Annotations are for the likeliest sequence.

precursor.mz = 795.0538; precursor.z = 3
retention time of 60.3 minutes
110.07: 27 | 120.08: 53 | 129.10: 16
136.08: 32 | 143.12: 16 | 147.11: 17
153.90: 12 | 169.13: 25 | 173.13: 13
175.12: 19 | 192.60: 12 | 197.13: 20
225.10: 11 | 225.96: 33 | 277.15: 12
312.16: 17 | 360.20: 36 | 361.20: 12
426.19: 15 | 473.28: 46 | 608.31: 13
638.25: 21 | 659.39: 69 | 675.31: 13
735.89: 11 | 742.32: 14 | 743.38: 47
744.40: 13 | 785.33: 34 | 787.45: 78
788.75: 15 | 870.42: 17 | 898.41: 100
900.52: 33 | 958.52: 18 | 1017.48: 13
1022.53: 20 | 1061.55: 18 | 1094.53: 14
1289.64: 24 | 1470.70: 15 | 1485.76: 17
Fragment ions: 175.12 [y1], 360.20 [y3], 473.28 [y4], 659.39 [y6], 787.45 [y7], 900.52 [y8], 1289.64 [y11], 1485.76 [y13], 743.38 [y13^2+], 225.10 [b2], 638.25 [b6], 785.33 [b7], 898.41 [b8], 1094.53 [b10], 742.32 [b13^2+], 870.42 [a8], 169.13 [internal PV-28], 197.13 [internal PV], 312.16 [internal PVD], 110.07 [Imm-H], 120.08 [Imm-F]
Hits: {"SHSNPDFLPVDNC[+57.0215]LQSVLGQR": "99%"}
Mods: carbamidomethylation on C13 | Formula: C101H159N31O34S | Cleavages seen: 11 of 20 | Residues whose order the peaks leave open: S1-H2, S3-D6, P9-V10, D11-C13, S16-V17, G19-Q20

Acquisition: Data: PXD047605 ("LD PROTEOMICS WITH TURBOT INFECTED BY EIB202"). Sample source (organism): Scophthalmus maximus. Turbot were injected intraperitoneally with PBS, live Edwardsiella piscicida EIB202, or inactivated EIB202 to test how immune stimulation changes the liver lipid droplet proteome. Liver lipid droplets were isolated 48 hours after injection and analysed by label-free quantitative proteomics. For digestion, trypsin was used. Fragmentation by HCD; spectra measured on Q Exactive HF.